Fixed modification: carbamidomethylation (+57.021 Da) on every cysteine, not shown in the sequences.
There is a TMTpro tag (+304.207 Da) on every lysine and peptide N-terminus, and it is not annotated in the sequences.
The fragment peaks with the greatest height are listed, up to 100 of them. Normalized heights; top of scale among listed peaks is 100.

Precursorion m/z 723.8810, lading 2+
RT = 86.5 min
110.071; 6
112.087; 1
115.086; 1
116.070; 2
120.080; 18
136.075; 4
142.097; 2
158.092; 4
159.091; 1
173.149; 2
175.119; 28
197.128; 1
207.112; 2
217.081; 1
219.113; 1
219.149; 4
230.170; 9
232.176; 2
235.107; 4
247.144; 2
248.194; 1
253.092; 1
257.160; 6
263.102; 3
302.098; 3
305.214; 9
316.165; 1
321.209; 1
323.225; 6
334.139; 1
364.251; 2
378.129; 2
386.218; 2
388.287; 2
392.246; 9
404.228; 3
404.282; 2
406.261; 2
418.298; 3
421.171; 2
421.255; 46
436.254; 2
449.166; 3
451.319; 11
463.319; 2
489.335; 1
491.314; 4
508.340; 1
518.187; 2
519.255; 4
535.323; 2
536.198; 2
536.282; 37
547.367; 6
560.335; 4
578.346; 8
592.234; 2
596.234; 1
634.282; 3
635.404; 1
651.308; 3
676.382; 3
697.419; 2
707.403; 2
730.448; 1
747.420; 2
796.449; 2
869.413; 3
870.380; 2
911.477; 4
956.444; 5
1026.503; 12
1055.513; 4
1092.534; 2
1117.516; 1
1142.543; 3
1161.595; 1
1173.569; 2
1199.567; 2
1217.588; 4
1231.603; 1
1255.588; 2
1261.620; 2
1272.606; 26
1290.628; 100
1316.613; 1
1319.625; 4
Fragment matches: 112.09 -> imm R-NH3 | 120.08 -> imm F | 158.09 -> y1-NH3 | 175.12 -> y1 | 207.11 -> int(SF-CO) | 219.11 -> int(FA) | 219.15 -> int(FV-CO) | 235.11 -> int(SF) | 247.14 -> int(FV) | 257.16 -> y2-NH3 | 263.10 -> int(DF) | 302.10 -> int(ADD) | 305.21 -> whole tag | 334.14 -> int(FAD) | 364.25 -> a1 | 378.13 -> int(DDF) | 392.25 -> b1 | 404.23 -> y3-NH3 | 421.17 -> int(SFAD) | 421.26 -> y3 | 449.17 -> int(FADD) | 463.32 -> a2 | 491.31 -> b2 | 519.26 -> y4-NH3 | 536.28 -> y4 | 560.34 -> b3-H2O | 578.35 -> b3 | 634.28 -> y5-NH3 | 651.31 -> y5 | 707.40 -> b4-H2O | 796.45 -> b5 | 869.41 -> y7 | 911.48 -> b6 | 956.44 -> y8 | 1026.50 -> b7 | 1055.51 -> y9 | 1173.57 -> b8
Possible identities:
* SVSFADDFVR (99%)
Elemental formula: C59[13C]7H100N14[15N]2O20; Explained intensity: 51%; Bond coverage: 8 of 9; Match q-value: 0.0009; Species: Mus musculus; Cleavage: one end was not made by the enzyme

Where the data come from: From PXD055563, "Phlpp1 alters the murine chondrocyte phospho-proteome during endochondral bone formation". The sample was prepared from Mus musculus. Experimental condition: material: chondrocytes; extract: total protein (unenriched); fraction: 01. Proteolysis: trypsin. The experiment used Orbitrap Fusion Lumos as its mass spectrometer.